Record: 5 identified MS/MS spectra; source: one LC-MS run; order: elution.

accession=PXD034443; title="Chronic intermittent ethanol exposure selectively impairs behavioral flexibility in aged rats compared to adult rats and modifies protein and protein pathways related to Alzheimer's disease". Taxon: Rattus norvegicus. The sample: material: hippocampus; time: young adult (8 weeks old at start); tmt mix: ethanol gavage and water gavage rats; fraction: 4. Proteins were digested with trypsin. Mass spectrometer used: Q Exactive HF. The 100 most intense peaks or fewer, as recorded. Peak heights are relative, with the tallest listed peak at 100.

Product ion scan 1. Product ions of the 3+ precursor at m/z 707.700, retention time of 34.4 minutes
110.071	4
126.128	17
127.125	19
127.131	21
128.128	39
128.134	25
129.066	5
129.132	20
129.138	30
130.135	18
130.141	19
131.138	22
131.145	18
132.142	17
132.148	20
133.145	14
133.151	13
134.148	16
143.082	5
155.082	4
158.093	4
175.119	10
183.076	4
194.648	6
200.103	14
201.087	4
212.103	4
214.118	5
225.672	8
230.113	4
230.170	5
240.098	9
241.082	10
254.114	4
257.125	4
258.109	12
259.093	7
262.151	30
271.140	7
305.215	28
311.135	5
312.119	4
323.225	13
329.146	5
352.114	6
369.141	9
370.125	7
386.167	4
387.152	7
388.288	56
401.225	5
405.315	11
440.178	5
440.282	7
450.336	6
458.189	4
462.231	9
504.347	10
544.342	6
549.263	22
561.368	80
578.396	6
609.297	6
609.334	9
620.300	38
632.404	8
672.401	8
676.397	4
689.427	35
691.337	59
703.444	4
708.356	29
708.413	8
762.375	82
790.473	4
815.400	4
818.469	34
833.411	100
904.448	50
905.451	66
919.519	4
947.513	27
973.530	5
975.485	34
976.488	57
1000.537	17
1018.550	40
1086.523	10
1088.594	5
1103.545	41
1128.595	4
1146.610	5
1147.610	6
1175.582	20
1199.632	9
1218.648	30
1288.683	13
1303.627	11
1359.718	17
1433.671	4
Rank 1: K(tmtpro)QQEEAQAAAAAASAESR
Confidence: near certain, 99%
PTMs: a TMTpro tag on K1 | Theoretical neutral mass: 2120.0783 Da | Share of listed intensity explained: 76% | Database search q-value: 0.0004 | Neutral mass: 2120.078 Da | Stretches of unproven order: K1-Q2, A15-E16
Assignments:
833.411 y9
762.375 y8
561.368 b2
691.337 y7
904.448 y10
1103.545 y12
1018.550 b6
128.128 tag reporter
620.300 y6
689.427 b3
818.469 b4
975.485 y11
129.138 tag reporter
262.151 y2
305.215 cleaved tag
947.513 b5
128.134 tag reporter
549.263 y5
131.138 tag reporter
127.131 tag reporter
129.132 tag reporter
132.148 tag reporter
130.141 tag reporter
127.125 tag reporter
131.145 tag reporter
130.135 tag reporter
1000.537 b6-18
132.142 tag reporter
1359.718 b10
126.128 tag reporter
134.148 tag reporter
133.145 tag reporter
200.103 int AQ
133.151 tag reporter
1288.683 b9
258.109 int QE
405.315 a1
1303.627 y14
1086.523 y12-17
241.082 int EE-18
175.119 y1
1199.632 b8-18
240.098 int QE-18
462.231 y4
369.141 int QEE-18
672.401 b3-17
259.093 int EE
271.140 int AQA
387.152 int QEE
1147.610 b7 isotope
544.342 b2-17
329.146 int EAQ
401.225 b4-17^2+
214.118 int AAA
311.135 int EAQ-18
1146.610 b7
143.082 int AA
201.087 int EA
790.473 a4
257.125 int QQ
1128.595 b7-18
212.103 int AAS-18
158.093 y1-17
458.189 int QEEA
815.400 y9-18
183.076 int EA-18
386.167 int QQE
230.113 int AAS
919.519 a5

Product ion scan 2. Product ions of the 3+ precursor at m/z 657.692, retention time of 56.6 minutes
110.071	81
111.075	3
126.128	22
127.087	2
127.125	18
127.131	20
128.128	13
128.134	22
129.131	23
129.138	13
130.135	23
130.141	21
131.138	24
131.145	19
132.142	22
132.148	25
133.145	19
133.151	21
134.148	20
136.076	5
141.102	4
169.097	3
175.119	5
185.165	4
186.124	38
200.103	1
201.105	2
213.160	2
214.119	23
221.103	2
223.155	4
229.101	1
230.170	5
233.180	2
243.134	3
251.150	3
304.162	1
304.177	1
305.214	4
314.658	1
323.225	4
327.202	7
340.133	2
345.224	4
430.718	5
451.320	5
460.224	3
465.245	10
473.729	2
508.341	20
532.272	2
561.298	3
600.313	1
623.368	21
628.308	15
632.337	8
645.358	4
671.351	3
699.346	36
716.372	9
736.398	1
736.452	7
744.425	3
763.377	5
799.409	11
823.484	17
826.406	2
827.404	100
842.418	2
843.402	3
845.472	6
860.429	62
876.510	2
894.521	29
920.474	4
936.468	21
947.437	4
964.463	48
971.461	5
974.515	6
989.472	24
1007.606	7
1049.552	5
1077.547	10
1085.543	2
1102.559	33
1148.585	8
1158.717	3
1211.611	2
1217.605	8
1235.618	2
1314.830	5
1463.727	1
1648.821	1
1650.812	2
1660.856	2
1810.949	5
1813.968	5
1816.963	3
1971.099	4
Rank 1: (tmtpro)-C(cam)YAQHIASIDGK(tmtpro)
Confidence: near certain, 99%
PTMs: a TMTpro tag on the N-terminus, carbamidomethylation on C1 and a TMTpro tag on K12 | Theoretical neutral mass: 1970.0541 Da | Share of listed intensity explained: 71% | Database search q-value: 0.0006 | Neutral mass: 1970.054 Da | Termini: one end was not made by the enzyme | Stretches of unproven order: none
Assignments:
827.404 b4
110.071 immonium H
964.463 b5
699.346 b3
894.521 y6
132.148 tag reporter
131.138 tag reporter
130.135 tag reporter
129.131 tag reporter
128.134 tag reporter
132.142 tag reporter
126.128 tag reporter
130.141 tag reporter
133.151 tag reporter
623.368 y3
936.468 a5
127.131 tag reporter
508.341 y2
134.148 tag reporter
131.145 tag reporter
133.145 tag reporter
127.125 tag reporter
823.484 y5
628.308 b2
129.138 tag reporter
128.128 tag reporter
799.409 a4
1077.547 b6
465.245 b1
1148.585 b7
1217.605 b8-18
736.452 y4
1007.606 y7
1049.552 a6
136.076 immonium Y
451.320 y1
305.214 cleaved tag
947.437 b5-17
223.155 int HI-28
251.150 int HI
111.075 immonium H isotope
671.351 a3
876.510 y6-18
1235.618 b8
473.729 b5-18^2+
600.313 a2
1463.727 b10
200.103 int AQ

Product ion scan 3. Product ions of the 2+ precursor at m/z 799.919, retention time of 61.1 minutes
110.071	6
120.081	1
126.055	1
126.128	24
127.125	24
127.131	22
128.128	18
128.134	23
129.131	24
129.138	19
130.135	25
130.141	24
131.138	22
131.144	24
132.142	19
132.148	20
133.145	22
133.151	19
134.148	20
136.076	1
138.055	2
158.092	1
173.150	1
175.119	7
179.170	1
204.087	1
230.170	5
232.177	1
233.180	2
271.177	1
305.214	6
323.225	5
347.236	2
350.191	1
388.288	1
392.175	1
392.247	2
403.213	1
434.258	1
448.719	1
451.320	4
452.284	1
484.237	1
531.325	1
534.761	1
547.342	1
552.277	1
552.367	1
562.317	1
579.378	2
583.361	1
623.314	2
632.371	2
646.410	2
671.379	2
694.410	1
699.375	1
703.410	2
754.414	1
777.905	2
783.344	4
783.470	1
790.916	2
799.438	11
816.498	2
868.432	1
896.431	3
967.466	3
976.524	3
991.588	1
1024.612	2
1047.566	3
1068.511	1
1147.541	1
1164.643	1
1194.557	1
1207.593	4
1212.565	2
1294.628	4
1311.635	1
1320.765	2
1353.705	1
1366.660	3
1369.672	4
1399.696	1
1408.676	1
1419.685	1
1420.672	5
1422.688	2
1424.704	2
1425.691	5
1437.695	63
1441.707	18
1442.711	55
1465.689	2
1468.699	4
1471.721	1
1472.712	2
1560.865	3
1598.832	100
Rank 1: (tmtpro)-SC(cam)AC(cam)LATGSVLR
Confidence: very likely, 90%
PTMs: a TMTpro tag on the N-terminus, carbamidomethylation on C2 and carbamidomethylation on C4 | Theoretical neutral mass: 1597.8241 Da | Share of listed intensity explained: 67% | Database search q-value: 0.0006 | Protein's organism: Rattus norvegicus | Neutral mass: 1597.823 Da | Termini: one end was not made by the enzyme | Stretches of unproven order: G8-S9
Assignments:
1598.832 p
130.135 tag reporter
126.128 tag reporter
127.125 tag reporter
130.141 tag reporter
131.144 tag reporter
129.131 tag reporter
128.134 tag reporter
127.131 tag reporter
133.145 tag reporter
131.138 tag reporter
132.148 tag reporter
134.148 tag reporter
132.142 tag reporter
129.138 tag reporter
133.151 tag reporter
128.128 tag reporter
175.119 y1
305.214 cleaved tag
1207.593 y11
783.344 b4
1047.566 y10
896.431 b5
967.466 b6
976.524 y9
703.410 y7
790.916 p-18^2+
392.247 b1
1212.565 b9
623.314 b3
816.498 y8
632.371 y6
271.177 y2-17
531.325 y5
1194.557 b9-18
1068.511 b7
1311.635 b10
552.277 b2
158.092 y1-17
868.432 a5

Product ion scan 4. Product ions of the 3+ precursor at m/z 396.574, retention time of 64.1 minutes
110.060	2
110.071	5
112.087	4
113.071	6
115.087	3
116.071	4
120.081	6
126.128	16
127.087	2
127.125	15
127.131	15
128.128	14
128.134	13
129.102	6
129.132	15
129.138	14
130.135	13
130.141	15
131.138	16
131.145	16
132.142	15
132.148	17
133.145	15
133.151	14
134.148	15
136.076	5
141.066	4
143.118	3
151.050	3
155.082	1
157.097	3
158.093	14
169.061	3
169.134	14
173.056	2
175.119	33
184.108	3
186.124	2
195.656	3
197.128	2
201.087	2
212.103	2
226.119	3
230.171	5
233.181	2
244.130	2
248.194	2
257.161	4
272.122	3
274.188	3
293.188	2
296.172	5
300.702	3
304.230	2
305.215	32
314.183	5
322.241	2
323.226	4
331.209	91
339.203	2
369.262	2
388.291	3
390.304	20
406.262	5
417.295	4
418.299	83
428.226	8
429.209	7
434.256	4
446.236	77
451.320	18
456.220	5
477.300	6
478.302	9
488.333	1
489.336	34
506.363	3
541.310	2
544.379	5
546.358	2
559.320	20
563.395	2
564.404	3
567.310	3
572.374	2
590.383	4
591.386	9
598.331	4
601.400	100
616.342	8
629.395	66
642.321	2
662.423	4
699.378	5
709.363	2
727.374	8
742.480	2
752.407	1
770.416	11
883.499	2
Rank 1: (tmtpro)-LAT(-h2o)GLDGVR
Confidence: very likely, 90%
PTMs: a TMTpro tag on the N-terminus and dehydration on T3 | Theoretical neutral mass: 1186.6995 Da | Share of listed intensity explained: 82% | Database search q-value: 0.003 | Protein's organism: Rattus norvegicus | Neutral mass: 1186.700 Da | Stretches of unproven order: none
Assignments:
601.400 a4
331.209 y3
418.299 b1
446.236 y4
629.395 b4
489.336 b2
175.119 y1
305.215 cleaved tag
559.320 y5
390.304 a1
132.148 tag reporter
131.145 tag reporter
126.128 tag reporter
131.138 tag reporter
133.145 tag reporter
129.132 tag reporter
132.142 tag reporter
127.125 tag reporter
127.131 tag reporter
134.148 tag reporter
130.141 tag reporter
129.138 tag reporter
128.128 tag reporter
133.151 tag reporter
158.093 y1-17
128.134 tag reporter
130.135 tag reporter
770.416 y8
616.342 y6
428.226 y4-18
429.209 y4-17
129.102 int GV-28
113.071 int T(-h2o)G-28
314.183 y3-17
699.378 y7
544.379 a3
141.066 int T(-h2o)G
257.161 y2-17
598.331 y6-18
112.087 immonium R-17
274.188 y2
272.122 int DGV
157.097 int GV
541.310 y5-18
127.087 int AT(-h2o)-28
212.103 int AT(-h2o)G
572.374 b3
173.056 int DG
742.480 b5
752.407 y8-18
155.082 int AT(-h2o)

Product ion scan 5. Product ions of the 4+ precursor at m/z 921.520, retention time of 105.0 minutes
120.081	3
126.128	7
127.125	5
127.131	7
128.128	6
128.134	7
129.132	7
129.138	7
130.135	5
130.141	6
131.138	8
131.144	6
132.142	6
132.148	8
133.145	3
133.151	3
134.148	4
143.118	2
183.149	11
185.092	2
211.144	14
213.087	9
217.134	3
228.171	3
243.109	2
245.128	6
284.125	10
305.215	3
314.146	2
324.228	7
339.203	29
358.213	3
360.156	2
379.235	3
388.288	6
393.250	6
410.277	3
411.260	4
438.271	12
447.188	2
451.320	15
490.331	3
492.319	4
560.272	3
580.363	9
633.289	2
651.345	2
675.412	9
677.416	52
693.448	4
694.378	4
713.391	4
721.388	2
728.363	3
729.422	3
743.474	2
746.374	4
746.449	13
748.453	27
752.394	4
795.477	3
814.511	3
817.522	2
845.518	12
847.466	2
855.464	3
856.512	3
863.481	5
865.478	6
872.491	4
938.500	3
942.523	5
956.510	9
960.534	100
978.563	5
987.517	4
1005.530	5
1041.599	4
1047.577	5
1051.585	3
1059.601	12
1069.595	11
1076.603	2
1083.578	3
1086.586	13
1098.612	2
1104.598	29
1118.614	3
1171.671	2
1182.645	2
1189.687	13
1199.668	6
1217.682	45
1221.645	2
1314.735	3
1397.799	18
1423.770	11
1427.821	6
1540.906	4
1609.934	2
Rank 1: K(tmtpro)GGQAVDSGIPLLSVSDPFIPLQVPDAPEK(tmtpro)
Confidence: near certain, 99%
PTMs: a TMTpro tag on K1 and a TMTpro tag on K30 | Theoretical neutral mass: 3682.0479 Da | Share of listed intensity explained: 67% | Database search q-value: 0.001 | Protein's organism: Rattus norvegicus | Neutral mass: 3682.051 Da | Stretches of unproven order: K1-G2, G3-Q4, D7-S8, S14-I20, P21-Q23, V24-P25
Assignments:
677.416 y3
1217.682 b10
1104.598 b9
339.203 int PLQ
748.453 y4
1397.799 y10
451.320 y1
211.144 int IP
746.449 b5
1086.586 b9-18
1189.687 a10
1059.601 y7
845.518 b6
438.271 int PLQV
183.149 int IP-28
284.125 int PDA
580.363 y2
213.087 int DP
675.412 b4
131.138 tag reporter
132.148 tag reporter
129.132 tag reporter
127.131 tag reporter
128.134 tag reporter
126.128 tag reporter
129.138 tag reporter
324.228 int IPL
1199.668 b10-18
130.141 tag reporter
132.142 tag reporter
131.144 tag reporter
245.128 int PF
128.128 tag reporter
1427.821 b12
130.135 tag reporter
127.125 tag reporter
863.481 y5
1047.577 b8
1540.906 b13
411.260 int PLLS
134.148 tag reporter
1041.599 y7-18
358.213 int PFI
217.134 int PF-28
305.215 cleaved tag
133.151 tag reporter
729.422 b5-17
1314.735 b11
133.145 tag reporter
120.081 immonium F
490.331 b2
314.146 int GGQA
447.188 int SDPF
817.522 a6
243.109 int GGQ
360.156 int DPF
1076.603 a9
1609.934 b14-18
185.092 int DP-28